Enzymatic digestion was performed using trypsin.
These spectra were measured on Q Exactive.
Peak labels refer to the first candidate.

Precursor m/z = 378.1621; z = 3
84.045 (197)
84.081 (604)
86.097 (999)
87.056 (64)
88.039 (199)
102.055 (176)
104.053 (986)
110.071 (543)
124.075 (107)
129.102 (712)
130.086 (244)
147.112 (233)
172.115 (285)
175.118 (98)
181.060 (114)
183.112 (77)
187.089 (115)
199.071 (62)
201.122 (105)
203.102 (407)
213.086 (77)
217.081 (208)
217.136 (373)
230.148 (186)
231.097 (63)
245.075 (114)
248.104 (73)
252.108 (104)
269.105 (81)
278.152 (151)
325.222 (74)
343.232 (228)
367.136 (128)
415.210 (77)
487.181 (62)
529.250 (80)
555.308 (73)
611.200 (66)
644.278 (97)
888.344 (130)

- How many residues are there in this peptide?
  9 amino acid residues.

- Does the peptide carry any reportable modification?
  None to report.

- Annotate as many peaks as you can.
  147.11 -> y1+, 278.15 -> y2+, 415.21 -> y3+, 529.25 -> y4+, 644.28 -> y5+, 888.34 -> y7+, 129.10 -> y1-H2O+, 130.09 -> y1-NH3+, 217.14 -> a2+, 217.08 -> int DE-CO, 245.08 -> int DE, 252.11 -> int NH, 269.11 -> int HM, 367.14 -> int DNH, 84.05 -> imm E-H2O, 84.08 -> imm K-NH3, 86.10 -> imm L/I, 87.06 -> imm N, 88.04 -> imm D, 102.06 -> imm E, 104.05 -> imm M, 110.07 -> imm H

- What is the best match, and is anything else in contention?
  MLDEDNHMK
Assignment confidence: very high, 99%

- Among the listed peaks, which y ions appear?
  y1, y2, y3, y4, y5 and y7.

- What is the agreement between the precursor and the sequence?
  The computed m/z is 378.1636; the error is therefore -3.9 ppm.

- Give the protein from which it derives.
  Protein translocase subunit SecD (secD, A0A0K2GGE0), residues 209 to 217.